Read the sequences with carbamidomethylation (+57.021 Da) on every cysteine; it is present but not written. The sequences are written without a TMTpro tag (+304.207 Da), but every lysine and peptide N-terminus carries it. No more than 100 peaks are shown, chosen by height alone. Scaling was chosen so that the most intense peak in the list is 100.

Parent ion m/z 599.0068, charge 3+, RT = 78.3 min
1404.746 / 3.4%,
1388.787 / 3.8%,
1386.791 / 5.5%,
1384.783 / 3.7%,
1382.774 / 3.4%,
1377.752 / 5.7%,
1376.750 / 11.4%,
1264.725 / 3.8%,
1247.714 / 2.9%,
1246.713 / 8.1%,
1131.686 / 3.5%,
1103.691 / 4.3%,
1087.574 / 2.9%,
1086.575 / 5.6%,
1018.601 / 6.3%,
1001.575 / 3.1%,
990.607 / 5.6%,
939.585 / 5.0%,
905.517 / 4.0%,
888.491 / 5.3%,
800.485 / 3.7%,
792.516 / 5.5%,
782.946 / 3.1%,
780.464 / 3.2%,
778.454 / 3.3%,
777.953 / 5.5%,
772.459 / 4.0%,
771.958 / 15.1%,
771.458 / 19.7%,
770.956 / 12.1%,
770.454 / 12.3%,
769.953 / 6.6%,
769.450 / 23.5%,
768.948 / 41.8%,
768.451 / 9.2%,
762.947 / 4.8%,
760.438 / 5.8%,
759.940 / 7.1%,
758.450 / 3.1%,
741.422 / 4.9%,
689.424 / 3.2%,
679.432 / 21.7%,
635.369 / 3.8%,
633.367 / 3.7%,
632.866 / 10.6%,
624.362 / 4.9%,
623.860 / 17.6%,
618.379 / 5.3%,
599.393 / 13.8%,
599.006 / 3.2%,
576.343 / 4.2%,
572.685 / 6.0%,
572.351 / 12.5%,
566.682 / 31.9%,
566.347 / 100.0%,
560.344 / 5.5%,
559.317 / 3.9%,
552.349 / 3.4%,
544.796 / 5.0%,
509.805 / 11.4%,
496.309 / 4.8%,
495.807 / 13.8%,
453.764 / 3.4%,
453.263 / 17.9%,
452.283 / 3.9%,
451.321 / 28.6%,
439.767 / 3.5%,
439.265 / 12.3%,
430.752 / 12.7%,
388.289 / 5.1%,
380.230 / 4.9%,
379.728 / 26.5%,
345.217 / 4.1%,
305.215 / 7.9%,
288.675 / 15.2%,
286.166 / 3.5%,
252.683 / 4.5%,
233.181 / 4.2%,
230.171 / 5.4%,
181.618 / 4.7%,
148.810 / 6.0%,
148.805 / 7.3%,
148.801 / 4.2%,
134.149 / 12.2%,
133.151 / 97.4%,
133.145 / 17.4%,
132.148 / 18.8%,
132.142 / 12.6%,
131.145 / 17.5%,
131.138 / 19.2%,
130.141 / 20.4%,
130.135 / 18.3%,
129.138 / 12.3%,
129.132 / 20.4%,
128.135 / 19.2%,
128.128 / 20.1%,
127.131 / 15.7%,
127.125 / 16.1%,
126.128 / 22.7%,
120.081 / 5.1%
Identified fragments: 451.32 -> y1 | 566.35 -> y2 | 679.43 -> y3 | 792.52 -> y4 | 939.59 -> y5 | 576.34 -> b2 | 288.68 -> b2^2 | 689.42 -> b3 | 345.22 -> b3^2 | 544.80 -> y6-18^2 | 559.32 -> b2-17 | 758.45 -> b4-98 | 379.73 -> b4-98^2 | 905.52 -> b5-98 | 453.26 -> b5-98^2 | 1018.60 -> b6-98 | 509.81 -> b6-98^2 | 1131.69 -> b7-98 | 1246.71 -> b8-98 | 623.86 -> b8-98^2 | 599.01 -> precursor^3 | 120.08 -> immonium F | 305.22 -> tag ion | 126.13 -> tag reporter | 127.13 -> tag reporter | 127.13 -> tag reporter | 128.13 -> tag reporter | 128.14 -> tag reporter | 129.13 -> tag reporter | 129.14 -> tag reporter | 130.14 -> tag reporter | 130.14 -> tag reporter | 131.14 -> tag reporter | 131.15 -> tag reporter | 132.14 -> tag reporter | 132.15 -> tag reporter | 133.15 -> tag reporter | 133.15 -> tag reporter | 134.15 -> tag reporter | 380.23 -> b4-98^2+i | 453.76 -> b5-98^2+i | 624.36 -> b8-98^2+i | 1247.71 -> b8-98+i
Proposed peptides:
- RDLS[Phospho]FLLDK - 99%
Modifications: phosphorylation on S4
Elemental formula: C66[13C]14H134N15[15N]4O24P
Matched intensity: 61%

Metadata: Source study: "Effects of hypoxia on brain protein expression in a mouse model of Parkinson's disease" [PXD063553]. The sample was taken from Mus musculus. Experimental condition: strain: C57BL/6J; material: substantia nigra; extract: phosphopeptide enrichment (Fe-NTA); method: TMTpro multiplex, Orbitrap LC-MS/MS; mixed conditions: alpha-synuclein monomer or preformed fibril injection, normoxia (21% oxygen) or hypoxia (11% oxygen). Cleavage enzyme: trypsin. Acquired with HCD fragmentation.